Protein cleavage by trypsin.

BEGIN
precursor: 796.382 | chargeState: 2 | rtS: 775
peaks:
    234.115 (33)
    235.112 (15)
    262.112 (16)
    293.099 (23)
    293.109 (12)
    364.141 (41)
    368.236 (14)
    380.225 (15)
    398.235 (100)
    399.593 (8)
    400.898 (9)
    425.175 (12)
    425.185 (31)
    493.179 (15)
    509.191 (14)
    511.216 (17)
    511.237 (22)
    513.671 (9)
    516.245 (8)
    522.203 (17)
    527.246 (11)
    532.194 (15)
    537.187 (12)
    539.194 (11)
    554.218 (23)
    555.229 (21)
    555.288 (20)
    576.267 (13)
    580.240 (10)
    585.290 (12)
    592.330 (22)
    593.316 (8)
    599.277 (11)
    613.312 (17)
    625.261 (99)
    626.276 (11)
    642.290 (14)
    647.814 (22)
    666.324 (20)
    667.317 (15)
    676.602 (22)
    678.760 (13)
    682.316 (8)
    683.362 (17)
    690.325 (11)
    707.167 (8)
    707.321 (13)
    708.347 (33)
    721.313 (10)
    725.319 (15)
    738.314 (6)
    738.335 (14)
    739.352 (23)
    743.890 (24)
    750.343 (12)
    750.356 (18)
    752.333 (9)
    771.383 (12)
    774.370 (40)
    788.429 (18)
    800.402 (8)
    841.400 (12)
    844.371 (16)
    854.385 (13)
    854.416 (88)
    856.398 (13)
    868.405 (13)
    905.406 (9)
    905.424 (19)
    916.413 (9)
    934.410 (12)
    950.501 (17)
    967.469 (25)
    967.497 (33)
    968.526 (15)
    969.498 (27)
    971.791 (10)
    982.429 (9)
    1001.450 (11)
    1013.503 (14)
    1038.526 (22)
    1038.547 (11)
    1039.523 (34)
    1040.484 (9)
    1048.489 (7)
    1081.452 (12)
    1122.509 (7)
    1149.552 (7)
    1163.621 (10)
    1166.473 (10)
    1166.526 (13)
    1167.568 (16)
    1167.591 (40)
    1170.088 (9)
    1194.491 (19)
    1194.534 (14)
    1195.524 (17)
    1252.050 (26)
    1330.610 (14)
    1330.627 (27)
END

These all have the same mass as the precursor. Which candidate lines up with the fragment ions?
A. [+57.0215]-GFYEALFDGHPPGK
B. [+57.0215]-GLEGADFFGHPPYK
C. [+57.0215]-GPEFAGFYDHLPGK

A
b and y ions matched to peaks: 13 for A, 1 for B and 1 for C.

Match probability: 85%
Peak identities: 398.24 (y4); 592.33 (y6); 854.42 (y8); 967.50 (y9); 1038.55 (y10); 1167.57 (y11); 1330.63 (y12); 739.35 (y13++); 425.19 (b3); 554.22 (b4); 625.26 (b5); 738.34 (b6); 1194.53 (b10); 380.23 (y4-H2O); 690.33 (y7-NH3); 1149.55 (y11-H2O); 982.43 (b8-H2O); 1166.53 (a10); 511.22 (int. FYEA)